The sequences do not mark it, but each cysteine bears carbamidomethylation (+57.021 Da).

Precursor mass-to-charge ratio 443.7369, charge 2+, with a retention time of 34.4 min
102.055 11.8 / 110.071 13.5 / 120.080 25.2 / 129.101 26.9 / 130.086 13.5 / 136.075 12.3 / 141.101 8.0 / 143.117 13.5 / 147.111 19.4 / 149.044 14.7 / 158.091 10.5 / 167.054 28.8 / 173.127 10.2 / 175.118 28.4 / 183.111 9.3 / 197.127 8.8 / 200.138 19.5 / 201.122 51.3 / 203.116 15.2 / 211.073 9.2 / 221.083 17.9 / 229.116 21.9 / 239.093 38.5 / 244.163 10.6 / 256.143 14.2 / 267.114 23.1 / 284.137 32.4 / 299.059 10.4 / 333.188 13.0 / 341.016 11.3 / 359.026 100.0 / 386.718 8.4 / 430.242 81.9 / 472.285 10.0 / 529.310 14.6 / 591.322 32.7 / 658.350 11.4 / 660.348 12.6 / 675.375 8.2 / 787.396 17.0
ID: VEEVPWK (prob. 99%)
Formula: C42H63N9O12
Error: -0.4 ppm
Backbone bonds with an ion: 6 of 6
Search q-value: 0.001
From protein: Uricase (Uox, P25688)
Species: Mus musculus
Cleavage: one end was not made by the enzyme
Residues whose order the peaks leave open: none
Assigned peaks: 102.06 = imm E | 129.10 = y1-H2O | 130.09 = y1-NH3 | 147.11 = y1 | 201.12 = a2 | 229.12 = b2 | 333.19 = y2 | 430.24 = y3 | 529.31 = y4 | 658.35 = y5 | 787.40 = y6

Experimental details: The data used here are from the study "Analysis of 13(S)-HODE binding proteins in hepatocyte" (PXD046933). The analysed material came from Mus musculus. Sample details: material: primary hepatocyte lysate; treatment: biotin control bait; extract: streptavidin pull-down, eluted with 13(S)-HODE. Protease: trypsin. Instrument = Q Exactive HF-X.